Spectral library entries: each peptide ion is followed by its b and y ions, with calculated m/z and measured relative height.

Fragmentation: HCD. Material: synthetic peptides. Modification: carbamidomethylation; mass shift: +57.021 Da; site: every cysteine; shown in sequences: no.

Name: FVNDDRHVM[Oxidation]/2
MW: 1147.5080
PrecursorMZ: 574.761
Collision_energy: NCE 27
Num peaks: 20
166.0532 33 y1
247.1441 31 b2
265.1216 14 y2
337.1580 2 y5++
361.1870 5 b3
402.1806 2 y3
442.7041 30 b7++
451.6929 39 y7++
476.2140 5 b4
492.2383 36 b8++
501.2271 33 y8++
558.2817 10 y4
591.2409 5 b5
673.3086 14 y5
747.3420 5 b6
788.3356 16 y6
884.4009 43 b7
902.3785 100 y7
983.4694 25 b8
1001.4469 8 y8

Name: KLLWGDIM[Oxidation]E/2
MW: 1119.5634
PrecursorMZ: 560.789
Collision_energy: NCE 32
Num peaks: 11
148.0604 38 y1
242.1863 12 b2
295.0958 75 y2
355.2704 23 b3
408.1799 11 y3
541.3497 21 b4
598.3712 5 b5
713.3981 80 b6
766.3076 9 y6
826.4822 100 b7
973.5176 17 b8

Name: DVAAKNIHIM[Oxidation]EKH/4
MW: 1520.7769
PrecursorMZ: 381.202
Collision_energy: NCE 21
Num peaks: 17
156.0768 35 y1
215.1026 16 b2
284.1717 2 y2
286.1397 2 b3
337.1705 4 y5++
389.2097 6 y9+++
405.7000 4 y6++
412.8888 13 y10+++
425.2325 2 b8++
436.5678 100 y11+++
462.2420 2 y7++
469.5906 4 y12+++
519.2635 7 y8++
560.2497 2 y4
583.3110 10 y9++
618.8295 4 y10++
673.3338 3 y5